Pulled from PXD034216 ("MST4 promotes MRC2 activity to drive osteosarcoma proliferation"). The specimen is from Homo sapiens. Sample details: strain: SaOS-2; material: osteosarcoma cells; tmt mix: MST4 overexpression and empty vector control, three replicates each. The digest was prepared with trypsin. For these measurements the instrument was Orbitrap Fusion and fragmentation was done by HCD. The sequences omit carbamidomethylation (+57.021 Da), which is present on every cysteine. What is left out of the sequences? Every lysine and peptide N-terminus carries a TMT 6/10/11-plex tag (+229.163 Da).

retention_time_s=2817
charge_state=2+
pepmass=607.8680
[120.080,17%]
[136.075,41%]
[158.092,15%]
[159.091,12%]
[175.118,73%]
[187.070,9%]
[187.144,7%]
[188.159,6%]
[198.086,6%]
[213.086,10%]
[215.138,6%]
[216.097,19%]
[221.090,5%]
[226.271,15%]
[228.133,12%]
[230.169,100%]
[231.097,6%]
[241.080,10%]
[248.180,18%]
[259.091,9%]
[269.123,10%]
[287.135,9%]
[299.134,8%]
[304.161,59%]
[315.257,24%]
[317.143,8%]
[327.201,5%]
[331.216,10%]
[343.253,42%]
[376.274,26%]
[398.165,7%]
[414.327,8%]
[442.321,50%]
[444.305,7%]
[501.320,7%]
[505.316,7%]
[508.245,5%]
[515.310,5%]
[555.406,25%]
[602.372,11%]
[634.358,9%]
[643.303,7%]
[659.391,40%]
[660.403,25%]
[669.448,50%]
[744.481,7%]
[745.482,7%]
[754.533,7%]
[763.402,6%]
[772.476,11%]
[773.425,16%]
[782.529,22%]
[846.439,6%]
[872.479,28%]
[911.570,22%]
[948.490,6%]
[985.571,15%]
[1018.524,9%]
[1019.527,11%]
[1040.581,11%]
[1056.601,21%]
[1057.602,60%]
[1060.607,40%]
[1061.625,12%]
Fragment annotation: 175.118 -> y1 +R; 304.161 -> y2 +E; 872.479 -> y7; 343.253 -> b1 +L; 442.321 -> b2 +V; 555.406 -> b3 +I; 669.448 -> b4 +N; 782.529 -> b5 +L; 911.570 -> b6 +E; 158.092 -> y1-NH3; 287.135 -> y2-NH3; 643.303 -> y5-NH3; 315.257 -> a1; 414.327 -> a2; 754.533 -> a5; 327.201 -> internal VIN; 230.169 -> intact tag
Interpretation: LVINLEER
How sure: almost certain, 99%
PTMs: only the fixed ones
Formula: C51[13C]4H96N13[15N]O16
Monoisotopic mass: 1213.7233 Da
Precursor mass error: -1.5 ppm
Explained intensity: 47%
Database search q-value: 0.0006
From protein: Polycomb group RING finger protein 6 (PCGF6, Q9BYE7)
Protein's organism: Homo sapiens
Residues whose order the peaks leave open: none